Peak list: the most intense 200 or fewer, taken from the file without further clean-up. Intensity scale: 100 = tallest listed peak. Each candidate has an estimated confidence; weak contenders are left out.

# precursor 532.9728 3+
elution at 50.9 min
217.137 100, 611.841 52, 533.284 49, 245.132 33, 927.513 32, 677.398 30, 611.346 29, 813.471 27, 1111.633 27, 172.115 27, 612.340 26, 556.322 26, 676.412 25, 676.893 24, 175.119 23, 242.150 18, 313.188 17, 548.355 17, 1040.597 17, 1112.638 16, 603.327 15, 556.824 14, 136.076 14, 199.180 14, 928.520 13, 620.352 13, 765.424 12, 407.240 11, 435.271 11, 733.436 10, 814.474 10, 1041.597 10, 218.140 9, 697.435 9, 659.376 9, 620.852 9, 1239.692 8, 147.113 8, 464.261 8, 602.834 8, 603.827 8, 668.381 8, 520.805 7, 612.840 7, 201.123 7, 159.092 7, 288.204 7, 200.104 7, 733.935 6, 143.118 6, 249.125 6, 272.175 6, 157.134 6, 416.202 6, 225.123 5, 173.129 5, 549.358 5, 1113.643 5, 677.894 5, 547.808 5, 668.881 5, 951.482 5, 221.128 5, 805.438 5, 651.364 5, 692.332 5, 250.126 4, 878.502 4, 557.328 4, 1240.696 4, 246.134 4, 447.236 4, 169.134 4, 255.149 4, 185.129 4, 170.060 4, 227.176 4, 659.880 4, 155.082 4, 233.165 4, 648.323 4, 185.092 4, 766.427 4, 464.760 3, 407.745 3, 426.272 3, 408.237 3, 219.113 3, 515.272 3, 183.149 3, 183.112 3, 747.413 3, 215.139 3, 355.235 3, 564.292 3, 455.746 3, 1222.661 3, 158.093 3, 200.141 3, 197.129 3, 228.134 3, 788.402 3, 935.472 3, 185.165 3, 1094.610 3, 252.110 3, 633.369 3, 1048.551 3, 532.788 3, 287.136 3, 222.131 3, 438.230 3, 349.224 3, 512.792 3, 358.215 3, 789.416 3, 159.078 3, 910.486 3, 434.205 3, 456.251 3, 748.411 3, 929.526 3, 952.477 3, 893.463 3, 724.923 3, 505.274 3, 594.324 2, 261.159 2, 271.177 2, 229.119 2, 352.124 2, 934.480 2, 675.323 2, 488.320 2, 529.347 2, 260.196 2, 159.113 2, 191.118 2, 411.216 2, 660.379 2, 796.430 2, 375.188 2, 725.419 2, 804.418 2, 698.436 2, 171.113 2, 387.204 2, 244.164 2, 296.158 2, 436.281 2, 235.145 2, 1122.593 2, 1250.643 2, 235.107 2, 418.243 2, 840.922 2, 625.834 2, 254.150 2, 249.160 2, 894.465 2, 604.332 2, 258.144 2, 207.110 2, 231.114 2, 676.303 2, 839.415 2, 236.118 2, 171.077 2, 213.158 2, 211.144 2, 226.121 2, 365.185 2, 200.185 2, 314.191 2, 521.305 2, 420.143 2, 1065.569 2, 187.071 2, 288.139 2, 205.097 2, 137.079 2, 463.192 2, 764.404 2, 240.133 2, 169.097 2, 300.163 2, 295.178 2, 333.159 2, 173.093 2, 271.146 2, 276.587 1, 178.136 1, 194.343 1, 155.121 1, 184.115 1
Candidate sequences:
1) MLIQALNHQLFIR, near certain
Formula: C73H121N21O17S | Theoretical neutral mass: 1595.8970 Da | Error: -0.3 ppm | Explained intensity: 62% | Bonds covered: 12 of 12 | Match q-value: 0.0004 | Measured neutral mass: 1595.897 Da
Peak labels:
a2 217.137
y10-17^2 611.841
b2 245.132
y7 927.513
y11^2 iso1 677.398
y6 813.471
y9 1111.633
y10-17^2 iso1 612.340
y9^2 556.322
y5 676.412
y11^2 676.893
y1 175.119
IQ internal 242.150
IQA internal 313.188
y4 548.355
y8 1040.597
y9 iso1 1112.638
y9^2 iso1 556.824
LI-28 internal 199.180
y7 iso1 928.520
y10^2 620.352
y6^2 407.240
y3 435.271
y12^2 733.436
y6 iso1 814.474
y8 iso1 1041.597
a2 iso1 218.140
y10^2 iso1 620.852
y10 1239.692
y7^2 464.261
y11-17^2 668.381
y8^2 520.805
y10-17^2 iso2 612.840
y2 288.204
QA internal 200.104
y12^2 iso1 733.935
AL-28 internal 157.134
y4 iso1 549.358
y9 iso2 1113.643
y11^2 iso2 677.894
y9-17^2 547.808
y11-17^2 iso1 668.881
y9^2 iso2 557.328
y10 iso1 1240.696
b2 iso1 246.134
AL internal 185.129
LI internal 227.176
LF-28 internal 233.165
y7^2 iso1 464.760
y6^2 iso1 407.745
LIQA internal 426.272
LIQ internal 355.235
y7-17^2 455.746
y10-17 1222.661
y1-17 158.093
LN-28 internal 200.141
LN internal 228.134
y9-17 1094.610
NH internal 252.110
b3 358.215
y7-17 910.486
y7-17^2 iso1 456.251
y7 iso2 929.526
y12-17^2 724.923
LF internal 261.159
y2-17 271.177
y12-17^2 iso1 725.419
y3-17 418.243
LI-28 internal iso1 200.185
IQA internal iso1 314.191
y8^2 iso1 521.305

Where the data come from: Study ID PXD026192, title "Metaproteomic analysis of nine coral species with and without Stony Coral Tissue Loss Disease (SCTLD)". Conditions of this sample: organism: Meandrina meandrites; material: coral nubbin (tissue with skeleton). The sample was digested using trypsin. For these measurements the instrument was Orbitrap Fusion Lumos.